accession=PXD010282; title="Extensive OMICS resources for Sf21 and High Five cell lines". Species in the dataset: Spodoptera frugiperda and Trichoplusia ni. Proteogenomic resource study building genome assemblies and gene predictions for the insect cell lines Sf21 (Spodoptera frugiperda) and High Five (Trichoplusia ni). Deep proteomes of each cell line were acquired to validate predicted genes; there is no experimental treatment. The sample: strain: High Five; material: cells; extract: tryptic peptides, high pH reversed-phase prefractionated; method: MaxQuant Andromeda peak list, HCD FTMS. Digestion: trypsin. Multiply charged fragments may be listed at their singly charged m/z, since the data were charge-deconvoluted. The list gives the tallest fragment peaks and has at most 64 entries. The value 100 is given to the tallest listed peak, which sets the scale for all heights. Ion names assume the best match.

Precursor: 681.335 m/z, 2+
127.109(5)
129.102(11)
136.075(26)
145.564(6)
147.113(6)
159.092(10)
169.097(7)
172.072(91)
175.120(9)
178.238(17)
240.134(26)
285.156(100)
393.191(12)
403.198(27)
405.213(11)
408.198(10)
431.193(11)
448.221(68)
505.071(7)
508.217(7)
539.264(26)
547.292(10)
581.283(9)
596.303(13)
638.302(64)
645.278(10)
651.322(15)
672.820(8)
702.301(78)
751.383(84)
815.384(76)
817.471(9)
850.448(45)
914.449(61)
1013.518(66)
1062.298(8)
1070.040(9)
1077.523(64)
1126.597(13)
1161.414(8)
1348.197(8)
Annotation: 285.156 is b2, 172.072 is b1, 751.383 is y7-64, 702.301 is y6, 815.384 is y7, 448.221 is b3, 1013.518 is y9-64, 1077.523 is y9, 638.302 is y6-64, 914.449 is y8, 136.075 is Imm-Y, 539.264 is y9^2, 1126.597 is y10-64, 393.191 is y3, 431.193 is b3-17, 547.292 is b4, 408.198 is y7^2, 645.278 is y5, 175.120 is y1, 581.283 is y5-64, 672.820 is prec-17^2, 508.217 is y4
Top candidate: (+43.01)-QLYVLGHDAM(+15.99)R
Est. probability: 0.90
Modified residues: carbamylation on the N-terminus and oxidation on M10 | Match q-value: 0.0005 | Precursor neutral mass: 1360.655 Da | Order taken from the database: A9-M10